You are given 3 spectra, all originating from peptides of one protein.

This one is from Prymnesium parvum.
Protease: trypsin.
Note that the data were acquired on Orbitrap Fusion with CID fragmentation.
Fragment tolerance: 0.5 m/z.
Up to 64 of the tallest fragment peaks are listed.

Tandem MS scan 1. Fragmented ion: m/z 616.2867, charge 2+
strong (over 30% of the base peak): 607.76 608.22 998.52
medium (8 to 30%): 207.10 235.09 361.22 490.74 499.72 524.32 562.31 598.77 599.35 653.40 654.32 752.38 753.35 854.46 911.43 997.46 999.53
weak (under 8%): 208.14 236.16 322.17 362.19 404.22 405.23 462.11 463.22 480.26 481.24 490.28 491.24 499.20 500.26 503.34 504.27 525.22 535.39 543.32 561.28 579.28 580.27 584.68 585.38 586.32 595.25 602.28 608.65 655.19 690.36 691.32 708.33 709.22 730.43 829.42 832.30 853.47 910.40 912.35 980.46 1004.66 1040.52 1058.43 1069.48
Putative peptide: YASGTVEYWR (very high, 99%)
Annotated peaks: 524.32 = y3, 653.40 = y4, 752.38 = y5, 910.40 = y7, 997.46 = y8, 499.72 = y8 2+, 235.09 = b2, 322.17 = b3, 480.26 = b5, 579.28 = b6, 708.33 = b7, 980.46 = y8-NH3, 561.28 = b6-H2O, 562.31 = b6-NH3, 690.36 = b7-H2O, 207.10 = a2, 361.22 = y2 or b4-H2O, 607.76 = precursor-H2O 2+, 608.22 = precursor-NH3 2+

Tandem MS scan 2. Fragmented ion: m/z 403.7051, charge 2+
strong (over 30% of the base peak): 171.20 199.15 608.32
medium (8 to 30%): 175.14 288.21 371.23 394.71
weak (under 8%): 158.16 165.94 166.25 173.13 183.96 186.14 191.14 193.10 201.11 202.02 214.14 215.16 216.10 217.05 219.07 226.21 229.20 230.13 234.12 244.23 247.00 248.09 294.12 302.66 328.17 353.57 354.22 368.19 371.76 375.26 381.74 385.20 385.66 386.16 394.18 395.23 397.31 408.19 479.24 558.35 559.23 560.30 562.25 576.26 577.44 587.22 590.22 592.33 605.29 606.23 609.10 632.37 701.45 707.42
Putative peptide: VVEAC(cam)TK (very high, 99%)
Annotated peaks: 479.24 = y4, 608.32 = y5, 707.42 = y6, 199.15 = b2, 328.17 = b3, 559.23 = b5, 171.20 = a2, 371.23 = a4, 632.37 = a6, 394.71 = precursor-H2O 2+, 560.30 = b5 iso1

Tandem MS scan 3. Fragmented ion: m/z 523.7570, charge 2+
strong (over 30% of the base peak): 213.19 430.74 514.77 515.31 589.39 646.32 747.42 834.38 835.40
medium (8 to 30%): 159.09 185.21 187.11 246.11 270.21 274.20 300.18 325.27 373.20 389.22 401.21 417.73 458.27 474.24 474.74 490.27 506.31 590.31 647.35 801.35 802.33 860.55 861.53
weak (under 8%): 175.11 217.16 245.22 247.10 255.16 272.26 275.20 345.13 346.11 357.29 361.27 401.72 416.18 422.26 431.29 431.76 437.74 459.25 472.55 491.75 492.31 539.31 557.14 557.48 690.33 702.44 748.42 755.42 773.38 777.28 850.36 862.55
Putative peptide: VLGMGPMDAR (very high, 99%)
Annotated peaks: 175.11 = y1, 246.11 = y2, 361.27 = y3, 492.31 = y4, 589.39 = y5, 646.32 = y6, 777.28 = y7, 389.22 = y7 2+, 834.38 = y8, 417.73 = y8 2+, 213.19 = b2, 270.21 = b3, 401.21 = b4, 458.27 = b5, 801.35 = b8, 185.21 = a2, 373.20 = a4, 773.38 = a8, 474.24 = y4-H2O or y9 2+, 514.77 = precursor-H2O 2+, 459.25 = b5 iso1, 590.31 = y5 iso1, 647.35 = y6 iso1, 835.40 = y8 iso1

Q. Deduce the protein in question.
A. Uncharacterized protein (AB1Y20_001520, A0AB34KDY1).

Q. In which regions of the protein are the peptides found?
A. VVEACTK (107-113), VLGMGPMDAR (146-155), YASGTVEYWR (247-256).

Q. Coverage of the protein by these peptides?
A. They cover 10% of the protein, 27 of its 265 residues.